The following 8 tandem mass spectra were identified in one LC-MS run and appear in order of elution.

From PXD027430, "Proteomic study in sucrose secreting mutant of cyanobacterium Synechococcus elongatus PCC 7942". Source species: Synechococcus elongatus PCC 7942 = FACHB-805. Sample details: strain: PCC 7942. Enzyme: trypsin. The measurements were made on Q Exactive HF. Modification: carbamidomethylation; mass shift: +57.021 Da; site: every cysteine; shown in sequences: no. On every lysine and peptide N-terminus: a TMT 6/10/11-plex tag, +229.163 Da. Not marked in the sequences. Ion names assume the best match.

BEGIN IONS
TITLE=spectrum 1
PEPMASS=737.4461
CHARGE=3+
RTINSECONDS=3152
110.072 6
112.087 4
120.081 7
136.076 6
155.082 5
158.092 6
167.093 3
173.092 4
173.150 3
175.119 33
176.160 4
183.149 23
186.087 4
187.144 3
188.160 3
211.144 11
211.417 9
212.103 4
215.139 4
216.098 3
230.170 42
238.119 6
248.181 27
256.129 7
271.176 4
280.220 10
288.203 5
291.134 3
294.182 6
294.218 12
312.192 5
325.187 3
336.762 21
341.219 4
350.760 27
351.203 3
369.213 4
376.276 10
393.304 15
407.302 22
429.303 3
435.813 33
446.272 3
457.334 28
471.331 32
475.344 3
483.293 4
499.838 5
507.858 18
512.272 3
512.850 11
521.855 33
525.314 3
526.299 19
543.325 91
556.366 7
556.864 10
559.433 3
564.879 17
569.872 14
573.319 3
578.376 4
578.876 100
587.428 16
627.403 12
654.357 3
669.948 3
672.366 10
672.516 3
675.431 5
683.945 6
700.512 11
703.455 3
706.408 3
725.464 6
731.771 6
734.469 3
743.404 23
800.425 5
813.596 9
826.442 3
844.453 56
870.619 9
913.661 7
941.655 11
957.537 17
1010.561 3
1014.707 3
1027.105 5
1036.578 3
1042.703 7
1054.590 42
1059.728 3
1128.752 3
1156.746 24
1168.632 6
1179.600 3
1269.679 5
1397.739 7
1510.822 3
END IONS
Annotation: y1 +R = 175.119, y2 +I = 288.203, y4 +GT = 446.272, y5 +P = 543.325, y6 +E = 672.366, y7 +A = 743.404, y8 +T = 844.453, y9 +L = 957.537, y10 +P = 1054.590, y11 +N = 1168.632, y12 +T = 1269.679, y14 +GA = 1397.739, y15 +I = 1510.822, b1 +K = 587.428, b1^2+ = 294.218, b2 +L = 700.512, b2^2+ = 350.760, b3 +I = 813.596, b3^2+ = 407.302, b4 +G = 870.619, b4^2+ = 435.813, b5 +A = 941.655, b5^2+ = 471.331, b6 +T = 1042.703, b6^2+ = 521.855, b7 +N = 1156.746, b7^2+ = 578.876, b8^2+ +P = 627.403, b9^2+ +L = 683.945, b10^2+ +T = 734.469, y1-NH3 = 158.092, y2-NH3 = 271.176, y5-H2O = 525.314, y5-NH3 = 526.299, y6-H2O = 654.357, y8-H2O = 826.442, y10-H2O = 1036.578, b6-H2O^2+ = 512.850, b7-H2O^2+ = 569.872, b9-NH3^2+ = 675.431, b10-H2O^2+ = 725.464, a1 = 559.433, a2 = 672.516, a5 = 913.661, a6 = 1014.707, a7 = 1128.752, prec-NH3^3+ = 731.771, int PG = 155.082, int AT = 173.092, int PL-CO = 183.149, int LT-CO = 187.144, int PL = 211.144, int NP = 212.103, int LT = 215.139, int TN = 216.098, int PGT-H2O = 238.119, int PGT = 256.129, int PLT-H2O = 294.182, int PLT = 312.192, int NPL = 325.187, int PGTI = 369.213, int PLTAE = 512.272, imm. R-NH3 = 112.087, tag ion = 230.170
Rank 1: KLIGATNPLTAEPGTIR [0.99]

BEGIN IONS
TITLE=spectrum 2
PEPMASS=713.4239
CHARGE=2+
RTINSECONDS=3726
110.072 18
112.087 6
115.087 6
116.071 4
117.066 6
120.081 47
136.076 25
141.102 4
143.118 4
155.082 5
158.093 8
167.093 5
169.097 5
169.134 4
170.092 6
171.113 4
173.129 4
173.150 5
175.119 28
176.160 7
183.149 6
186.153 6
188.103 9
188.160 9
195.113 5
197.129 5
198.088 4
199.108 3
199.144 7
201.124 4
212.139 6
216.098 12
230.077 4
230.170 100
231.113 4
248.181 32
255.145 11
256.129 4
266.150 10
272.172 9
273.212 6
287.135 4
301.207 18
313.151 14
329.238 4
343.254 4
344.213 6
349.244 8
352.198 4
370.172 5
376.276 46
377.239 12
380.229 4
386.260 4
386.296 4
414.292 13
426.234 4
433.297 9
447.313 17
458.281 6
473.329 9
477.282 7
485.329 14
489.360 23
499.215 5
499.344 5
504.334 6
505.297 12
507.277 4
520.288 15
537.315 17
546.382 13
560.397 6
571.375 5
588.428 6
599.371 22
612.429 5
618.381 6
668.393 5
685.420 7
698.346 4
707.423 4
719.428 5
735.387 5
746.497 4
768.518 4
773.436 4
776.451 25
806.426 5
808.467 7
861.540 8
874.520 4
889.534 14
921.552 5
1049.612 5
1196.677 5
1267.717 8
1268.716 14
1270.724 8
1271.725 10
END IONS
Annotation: y1 +R = 175.119, y2 +P = 272.172, y5 +PPA = 537.315, y7 +GI = 707.423, y8 +T = 808.467, y9 +L = 921.552, y10 +Q = 1049.612, b1 +F = 377.239, b2 +Q = 505.297, b3 +L = 618.381, b4 +T = 719.428, b5 +G = 776.451, b6 +I = 889.534, y1-NH3 = 158.093, y2-NH3 = 255.145, y5-NH3 = 520.288, a1 = 349.244, a6 = 861.540, int PPA = 266.150, imm. R-NH3 = 112.087, imm. F = 120.081, tag ion = 230.170
Rank 1: FQLTGIPPAPR [0.99]

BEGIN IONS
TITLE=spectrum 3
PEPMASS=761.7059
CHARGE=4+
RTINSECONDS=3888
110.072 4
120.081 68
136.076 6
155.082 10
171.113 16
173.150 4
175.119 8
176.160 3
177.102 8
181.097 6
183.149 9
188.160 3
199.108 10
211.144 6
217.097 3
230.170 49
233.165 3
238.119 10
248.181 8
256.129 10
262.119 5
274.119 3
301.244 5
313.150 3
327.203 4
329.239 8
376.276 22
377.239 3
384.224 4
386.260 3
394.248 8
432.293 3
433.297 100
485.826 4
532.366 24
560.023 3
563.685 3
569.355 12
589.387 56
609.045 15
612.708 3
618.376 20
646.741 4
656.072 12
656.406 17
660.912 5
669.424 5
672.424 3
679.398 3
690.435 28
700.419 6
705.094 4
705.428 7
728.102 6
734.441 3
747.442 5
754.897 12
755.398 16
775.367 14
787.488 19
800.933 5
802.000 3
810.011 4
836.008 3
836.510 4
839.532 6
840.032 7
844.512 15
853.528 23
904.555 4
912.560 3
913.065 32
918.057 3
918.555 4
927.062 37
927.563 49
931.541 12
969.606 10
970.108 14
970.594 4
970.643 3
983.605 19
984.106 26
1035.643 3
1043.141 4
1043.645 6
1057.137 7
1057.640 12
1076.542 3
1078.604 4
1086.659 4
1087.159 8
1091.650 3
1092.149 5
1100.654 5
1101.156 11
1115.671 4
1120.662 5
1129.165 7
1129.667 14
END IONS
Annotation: y1 +K = 376.276, y2 +G = 433.297, y3 +V = 532.366, y4 +G = 589.387, y5 +T = 690.435, y6 +P = 787.488, y6^2+ = 394.248, y7 +G = 844.512, y8 +S = 931.541, y9 +F = 1078.604, b1 +V = 329.239, b2 +G = 386.260, b5 +LKN = 970.643, b5^2+ = 485.826, b8^2+ +PNR = 669.424, b11^2+ +PIA = 810.011, b12^2+ +S = 853.528, b12^3+ = 569.355, b13^2+ +F = 927.062, b13^3+ = 618.376, b14^2+ +I = 983.605, b14^3+ = 656.072, b15^2+ +F = 1057.137, b15^3+ = 705.094, b16^2+ +S = 1100.654, b17^2+ +G = 1129.165, y5-H2O = 672.424, b8-NH3^2+ = 660.912, b13-H2O^2+ = 918.057, b13-NH3^2+ = 918.555, b16-H2O^2+ = 1091.650, b16-NH3^2+ = 1092.149, b17-NH3^2+ = 1120.662, a1 = 301.244, int GP = 155.082, int GL = 171.113, int PT-H2O = 181.097, int PI-CO = 183.149, int PT = 199.108, int PI = 211.144, int GPT-H2O = 238.119, int GPT = 256.129, int GPTG = 313.150, imm. F = 120.081, tag ion = 230.170, b14^3+ iso1 = 656.406, b15^3+ iso1 = 705.428, b13^2+ iso1 = 927.563, b14^2+ iso1 = 984.106, b15^2+ iso1 = 1057.640, b16^2+ iso1 = 1101.156, b17^2+ iso1 = 1129.667
Rank 1: VGLKNPNRPIASFIFSGPTGVGK [0.99]

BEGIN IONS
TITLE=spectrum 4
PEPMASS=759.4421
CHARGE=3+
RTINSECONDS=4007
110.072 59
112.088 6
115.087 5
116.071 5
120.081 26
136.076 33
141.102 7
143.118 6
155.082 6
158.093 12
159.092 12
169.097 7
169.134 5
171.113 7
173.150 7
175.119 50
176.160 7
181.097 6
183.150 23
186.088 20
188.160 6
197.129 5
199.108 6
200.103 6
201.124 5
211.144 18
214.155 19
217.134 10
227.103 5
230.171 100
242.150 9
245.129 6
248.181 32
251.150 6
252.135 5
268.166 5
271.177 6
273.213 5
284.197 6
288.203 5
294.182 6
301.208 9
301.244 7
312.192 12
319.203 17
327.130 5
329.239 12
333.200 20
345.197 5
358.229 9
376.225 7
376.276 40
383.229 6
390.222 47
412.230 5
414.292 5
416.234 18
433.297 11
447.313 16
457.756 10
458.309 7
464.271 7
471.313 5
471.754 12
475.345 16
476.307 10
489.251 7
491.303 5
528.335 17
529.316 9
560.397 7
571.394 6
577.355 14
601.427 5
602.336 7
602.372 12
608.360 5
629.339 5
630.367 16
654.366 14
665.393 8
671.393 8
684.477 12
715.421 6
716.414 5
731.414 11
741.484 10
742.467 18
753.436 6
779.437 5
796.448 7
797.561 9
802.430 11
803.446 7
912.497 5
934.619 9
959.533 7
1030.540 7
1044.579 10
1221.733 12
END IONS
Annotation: y1 +R = 175.119, y2 +I = 288.203, y4 +GL = 458.309, y5 +L = 571.394, y6 +L = 684.477, y7 +L = 797.561, y8 +H = 934.619, y11 +GTE = 1221.733, b1 +Q = 358.229, b2 +L = 471.313, b3 +G = 528.335, b4 +H = 665.393, b4^2+ = 333.200, b5 +N = 779.437, b5^2+ = 390.222, b6^2+ +Y = 471.754, y1-NH3 = 158.093, y2-NH3 = 271.177, prec-H2O^3+ = 753.436, int LLG = 284.197, imm. H = 110.072, imm. R-NH3 = 112.088, imm. Y = 136.076, tag ion = 230.171
Rank 1: QLGHNYIGTEHLLLGLIR [0.99]

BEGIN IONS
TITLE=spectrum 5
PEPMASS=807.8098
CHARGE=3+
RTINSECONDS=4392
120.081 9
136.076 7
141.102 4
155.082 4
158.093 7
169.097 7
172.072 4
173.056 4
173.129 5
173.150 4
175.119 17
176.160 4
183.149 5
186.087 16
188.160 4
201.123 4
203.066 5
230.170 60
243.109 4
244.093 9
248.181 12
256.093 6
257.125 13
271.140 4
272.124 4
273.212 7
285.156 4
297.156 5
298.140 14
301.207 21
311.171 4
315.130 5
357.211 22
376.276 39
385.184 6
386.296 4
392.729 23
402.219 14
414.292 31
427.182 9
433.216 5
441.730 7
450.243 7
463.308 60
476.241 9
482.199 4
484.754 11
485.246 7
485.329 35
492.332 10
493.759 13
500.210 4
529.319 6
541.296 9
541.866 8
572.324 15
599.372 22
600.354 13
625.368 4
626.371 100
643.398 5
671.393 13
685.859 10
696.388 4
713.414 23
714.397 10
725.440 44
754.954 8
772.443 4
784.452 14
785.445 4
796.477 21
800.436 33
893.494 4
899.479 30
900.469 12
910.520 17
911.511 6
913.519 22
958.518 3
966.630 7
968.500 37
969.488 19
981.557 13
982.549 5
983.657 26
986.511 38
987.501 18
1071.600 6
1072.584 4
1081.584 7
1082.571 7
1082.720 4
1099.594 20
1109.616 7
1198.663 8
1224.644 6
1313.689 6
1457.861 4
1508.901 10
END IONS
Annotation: y1 +R = 175.119, y6 = 983.657, y6^2+ = 492.332, y7 +V = 1082.720, y7^2+ = 541.866, y11 = 1508.901, y11^2+ = 754.954, b2 +GD = 402.219, b4 +LG = 572.324, b5 +V = 671.393, b6 +E = 800.436, b7 +L = 913.519, y1-NH3 = 158.093, y6-NH3 = 966.630, a5 = 643.398, a6 = 772.443, tag ion = 230.170
Rank 1: GDLGVELPAEEVPILQKR [0.90]

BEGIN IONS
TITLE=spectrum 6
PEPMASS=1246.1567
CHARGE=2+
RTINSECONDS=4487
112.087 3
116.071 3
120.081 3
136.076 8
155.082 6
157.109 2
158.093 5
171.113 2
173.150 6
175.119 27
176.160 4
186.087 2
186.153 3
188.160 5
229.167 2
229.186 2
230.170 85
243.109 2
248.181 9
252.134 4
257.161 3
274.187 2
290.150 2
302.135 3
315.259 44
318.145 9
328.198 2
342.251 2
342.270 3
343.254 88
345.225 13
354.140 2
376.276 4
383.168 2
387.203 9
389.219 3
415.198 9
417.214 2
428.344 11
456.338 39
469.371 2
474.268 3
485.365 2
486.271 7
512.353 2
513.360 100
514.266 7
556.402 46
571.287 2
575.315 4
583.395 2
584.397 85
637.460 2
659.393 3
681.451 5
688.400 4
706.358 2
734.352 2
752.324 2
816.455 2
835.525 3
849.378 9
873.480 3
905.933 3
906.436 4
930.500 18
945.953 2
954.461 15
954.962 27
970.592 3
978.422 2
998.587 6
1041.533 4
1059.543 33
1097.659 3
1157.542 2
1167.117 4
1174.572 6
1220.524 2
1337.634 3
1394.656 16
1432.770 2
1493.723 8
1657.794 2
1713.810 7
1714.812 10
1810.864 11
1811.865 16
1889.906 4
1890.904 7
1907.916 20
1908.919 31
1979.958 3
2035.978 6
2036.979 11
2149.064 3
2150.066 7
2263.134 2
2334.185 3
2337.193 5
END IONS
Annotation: y1 +R = 175.119, y2 +V = 274.187, y3 +A = 345.225, y4 +E = 474.268, y5 +T = 575.315, y6 +L = 688.400, y7 +Q = 816.455, y8 +G = 873.480, y9 +G = 930.500, y10 +E = 1059.543, y11 +D = 1174.572, y12 +Y = 1337.634, y13 +G = 1394.656, y14 +V = 1493.723, y16 +GY = 1713.810, y17 +P = 1810.864, y17^2+ = 905.933, y18 +P = 1907.916, y18^2+ = 954.461, y20 +GA = 2035.978, y21 +I = 2149.064, b1 +L = 343.254, b2 +I = 456.338, b3 +G = 513.360, b4 +A = 584.397, b5 +P = 681.451, b7 +PG = 835.525, b8 +Y = 998.587, b9 +V = 1097.659, b12 +GYD = 1432.770, y1-H2O = 157.109, y1-NH3 = 158.093, y2-NH3 = 257.161, y3-NH3 = 328.198, y10-H2O = 1041.533, y11-NH3 = 1157.542, y18-H2O = 1889.906, y18-NH3 = 1890.904, y18-NH3^2+ = 945.953, a1 = 315.259, a2 = 428.344, a3 = 485.365, a4 = 556.402, a8 = 970.592, int PG = 155.082, int IG = 171.113, int GQ = 186.087, int GGQ = 243.109, int PPG = 252.134, int TEA = 302.135, int PGY = 318.145, int PPGY = 415.198, int PGYV = 417.214, int PPGYV = 514.266, int PPGYVG = 571.287, imm. R-NH3 = 112.087, imm. Y = 136.076, tag ion = 230.170, y17^2+ iso1 = 906.436, y18^2+ iso1 = 954.962, y16 iso1 = 1714.812, y17 iso1 = 1811.865, y18 iso1 = 1908.919, y20 iso1 = 2036.979, y21 iso1 = 2150.066
Rank 1: LIGAPPGYVGYDEGGQLTEAVR [0.99]

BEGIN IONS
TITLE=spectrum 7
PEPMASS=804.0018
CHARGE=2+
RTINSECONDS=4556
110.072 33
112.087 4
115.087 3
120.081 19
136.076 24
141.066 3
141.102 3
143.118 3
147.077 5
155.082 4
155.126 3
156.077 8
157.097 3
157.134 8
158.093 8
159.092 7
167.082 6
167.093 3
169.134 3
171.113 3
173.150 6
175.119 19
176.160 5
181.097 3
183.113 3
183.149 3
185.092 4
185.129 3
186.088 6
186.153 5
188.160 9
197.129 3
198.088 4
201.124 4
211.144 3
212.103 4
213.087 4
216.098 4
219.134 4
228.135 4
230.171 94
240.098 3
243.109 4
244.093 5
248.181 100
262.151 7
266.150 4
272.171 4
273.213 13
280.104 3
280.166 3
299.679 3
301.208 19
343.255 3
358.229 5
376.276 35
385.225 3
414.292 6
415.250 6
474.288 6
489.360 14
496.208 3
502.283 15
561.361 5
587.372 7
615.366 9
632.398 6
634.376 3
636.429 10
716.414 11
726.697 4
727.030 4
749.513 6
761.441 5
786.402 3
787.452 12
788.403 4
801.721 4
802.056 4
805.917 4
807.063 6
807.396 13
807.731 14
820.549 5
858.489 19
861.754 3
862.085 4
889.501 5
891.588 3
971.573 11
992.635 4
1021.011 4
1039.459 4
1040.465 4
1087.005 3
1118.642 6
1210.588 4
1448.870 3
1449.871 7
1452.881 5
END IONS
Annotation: y1 +K = 376.276, y2 +L = 489.360, y3 +F = 636.429, y4 +L = 749.513, y5 +A = 820.549, y6 +A = 891.588, y7 +T = 992.635, b1 +A = 301.208, b2 +G = 358.229, b3 +G = 415.250, b4 +S = 502.283, b5 +I = 615.366, b6 +T = 716.414, b7 +A = 787.452, b8 +A = 858.489, b9 +L = 971.573, b10 +F = 1118.642, a1 = 273.213, a4 = 474.288, a5 = 587.372, imm. F = 120.081, tag ion = 230.171
Rank 1: AGGSITAALFLK [0.99]

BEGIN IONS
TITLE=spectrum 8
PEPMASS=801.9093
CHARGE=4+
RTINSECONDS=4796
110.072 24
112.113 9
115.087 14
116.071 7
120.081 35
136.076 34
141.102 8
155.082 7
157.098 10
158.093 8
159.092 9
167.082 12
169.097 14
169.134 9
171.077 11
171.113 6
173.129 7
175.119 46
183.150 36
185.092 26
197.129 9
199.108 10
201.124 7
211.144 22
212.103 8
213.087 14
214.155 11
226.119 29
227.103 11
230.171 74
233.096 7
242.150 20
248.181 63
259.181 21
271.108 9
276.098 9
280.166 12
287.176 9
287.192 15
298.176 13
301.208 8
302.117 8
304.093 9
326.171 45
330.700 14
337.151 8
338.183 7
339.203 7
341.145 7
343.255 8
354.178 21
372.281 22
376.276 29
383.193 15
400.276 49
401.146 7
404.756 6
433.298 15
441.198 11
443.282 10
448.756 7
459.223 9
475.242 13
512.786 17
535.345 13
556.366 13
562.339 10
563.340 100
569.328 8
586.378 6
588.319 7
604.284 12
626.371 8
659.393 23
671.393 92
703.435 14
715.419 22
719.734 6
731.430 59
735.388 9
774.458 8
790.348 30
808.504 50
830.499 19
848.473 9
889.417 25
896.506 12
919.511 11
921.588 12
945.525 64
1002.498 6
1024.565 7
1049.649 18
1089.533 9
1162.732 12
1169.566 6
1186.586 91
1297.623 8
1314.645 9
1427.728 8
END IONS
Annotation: y1 +R = 175.119, y2 +Y = 338.183, y3 +H = 475.242, y4 +E = 604.284, y6 +GE = 790.348, y7 +V = 889.417, y8 +I = 1002.498, y9 +S = 1089.533, y10 +P = 1186.586, y11 +Q = 1314.645, y12 +L = 1427.728, b1 +G = 287.192, b2 +I = 400.276, b3 +Y = 563.340, b5 +PA = 731.430, b6 +V = 830.499, b7 +D = 945.525, y1-NH3 = 158.093, y10-NH3 = 1169.566, y11-NH3 = 1297.623, b8-H2O = 1024.565, a2 = 372.281, a3 = 535.345, a5 = 703.435, int PSI-H2O = 280.166, int PSI = 298.176, int DPL = 326.171, int LQP = 339.203, int PAVD = 383.193, int DPLD = 441.198, imm. H = 110.072, imm. Y = 136.076, tag ion = 230.171
Rank 1: GIYPAVDPLDSTSTMLQPSIVGEEHYR [0.99]